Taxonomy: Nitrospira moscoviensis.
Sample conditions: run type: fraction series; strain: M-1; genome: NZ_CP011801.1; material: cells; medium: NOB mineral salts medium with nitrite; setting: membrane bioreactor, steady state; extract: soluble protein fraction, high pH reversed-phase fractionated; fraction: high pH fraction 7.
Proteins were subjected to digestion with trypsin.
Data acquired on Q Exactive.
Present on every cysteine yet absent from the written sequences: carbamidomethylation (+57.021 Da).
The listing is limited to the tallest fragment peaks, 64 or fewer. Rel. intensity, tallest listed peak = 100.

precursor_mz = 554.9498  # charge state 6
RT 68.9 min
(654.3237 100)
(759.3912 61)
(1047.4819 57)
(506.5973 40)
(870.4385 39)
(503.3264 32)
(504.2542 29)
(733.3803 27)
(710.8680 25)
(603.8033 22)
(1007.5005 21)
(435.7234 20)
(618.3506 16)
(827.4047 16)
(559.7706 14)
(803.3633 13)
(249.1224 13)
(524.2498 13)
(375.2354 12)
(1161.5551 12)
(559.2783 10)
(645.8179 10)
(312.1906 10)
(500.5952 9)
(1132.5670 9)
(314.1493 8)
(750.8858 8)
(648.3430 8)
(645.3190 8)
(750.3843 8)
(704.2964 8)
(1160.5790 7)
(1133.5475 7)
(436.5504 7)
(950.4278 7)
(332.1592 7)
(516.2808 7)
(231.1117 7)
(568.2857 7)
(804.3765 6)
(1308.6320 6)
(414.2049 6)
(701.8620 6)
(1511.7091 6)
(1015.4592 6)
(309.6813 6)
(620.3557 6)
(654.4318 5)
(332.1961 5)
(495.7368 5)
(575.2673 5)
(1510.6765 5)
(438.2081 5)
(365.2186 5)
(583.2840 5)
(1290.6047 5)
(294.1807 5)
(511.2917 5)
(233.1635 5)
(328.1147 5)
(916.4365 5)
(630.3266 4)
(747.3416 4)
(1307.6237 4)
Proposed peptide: AIFTTNPFVRPDDYGIPITAQHHDDKTVR
Conf.: 90%
PTMs: none; Formula: C149H226N42O45; Share of listed intensity explained: 71%; Bonds covered: 13 of 28; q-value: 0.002; Observed mass: 3323.655 Da
Fragment matches: 375.2354 (y3 +TVR) | 503.3264 (y4 +K) | 618.3506 (y5 +D) | 309.6813 (y5++) | 733.3803 (y6 +D) | 870.4385 (y7 +H) | 435.7234 (y7++) | 1007.5005 (y8 +H) | 504.2542 (y8++) | 568.2857 (y9++ +Q) | 603.8033 (y10++ +A) | 1307.6237 (y11 +T) | 654.3237 (y11++) | 436.5504 (y11+++) | 710.8680 (y12++ +I) | 759.3912 (y13++ +P) | 506.5973 (y13+++) | 332.1961 (b3 +AIF) | 648.3430 (b6 +TTN) | 495.7368 (y8-NH3++) | 559.2783 (y9-H2O++) | 559.7706 (y9-NH3++) | 1290.6047 (y11-NH3) | 645.3190 (y11-H2O++) | 645.8179 (y11-NH3++) | 701.8620 (y12-H2O++) | 750.3843 (y13-H2O++) | 750.8858 (y13-NH3++) | 516.2808 (b5-H2O) | 630.3266 (b6-H2O) | 231.1117 (FT-H2O internal) | 249.1224 (FT internal) | 294.1807 (PIT-H2O internal) | 312.1906 (PIT internal) | 328.1147 (PDD internal) | 438.2081 (TAQH internal) | 1308.6320 (y11 13C)